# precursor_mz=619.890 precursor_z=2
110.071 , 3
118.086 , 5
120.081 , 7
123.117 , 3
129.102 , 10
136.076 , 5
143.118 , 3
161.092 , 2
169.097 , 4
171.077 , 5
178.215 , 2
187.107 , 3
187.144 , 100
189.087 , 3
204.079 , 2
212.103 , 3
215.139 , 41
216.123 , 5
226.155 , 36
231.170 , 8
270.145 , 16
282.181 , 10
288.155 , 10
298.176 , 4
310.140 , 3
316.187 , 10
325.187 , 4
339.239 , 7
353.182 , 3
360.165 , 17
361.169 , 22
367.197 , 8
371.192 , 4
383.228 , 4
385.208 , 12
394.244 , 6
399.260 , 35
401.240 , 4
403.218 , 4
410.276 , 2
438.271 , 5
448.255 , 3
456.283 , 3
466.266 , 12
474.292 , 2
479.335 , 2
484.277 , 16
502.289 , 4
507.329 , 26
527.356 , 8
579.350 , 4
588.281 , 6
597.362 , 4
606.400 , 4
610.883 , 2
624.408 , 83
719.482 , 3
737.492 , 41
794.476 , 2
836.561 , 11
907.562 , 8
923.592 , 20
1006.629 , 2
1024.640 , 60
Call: TITSVLPKPALV - high, 99%
Elemental formula: C58H103N13O16 | Calculated mass: 1237.7646 Da | Backbone bonds with an ion: 9 of 11 | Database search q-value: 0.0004 | Protein: Carbamoyl-phosphate synthase [ammonia], mitochondrial (CPS1, P31327) | Location: 405-416 | Taxon: Homo sapiens
Marked peaks:
118.086,y1
161.092,internal TS-CO
169.097,internal PA
171.077,internal TS-H2O
187.107,internal SV
187.144,a2
189.087,internal TS
215.139,b2
226.155,internal PK
231.170,y2
270.145,internal TSV-H2O
282.181,internal PAL
288.155,internal TSV
298.176,b3-H2O
316.187,b3
339.239,internal LPK
385.208,b4-H2O
394.244,internal PKPA
399.260,y4
401.240,internal ITSV
403.218,b4
410.276,internal KPAL
474.292,a5
484.277,b5-H2O
502.289,b5
507.329,internal PKPAL
527.356,y5
597.362,b6-H2O
610.883,precursor-H2O++
624.408,y6
737.492,y7
836.561,y8
923.592,y9
1006.629,y10-H2O
1024.640,y10

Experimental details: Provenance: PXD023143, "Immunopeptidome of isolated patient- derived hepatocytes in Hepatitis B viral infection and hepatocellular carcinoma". Organism of origin: Homo sapiens. The sample: extract: HLA-I bound peptides (immunoprecipitation). Protease digestion: not performed. Instrument used: Orbitrap Fusion Lumos. Fragmentation used: HCD.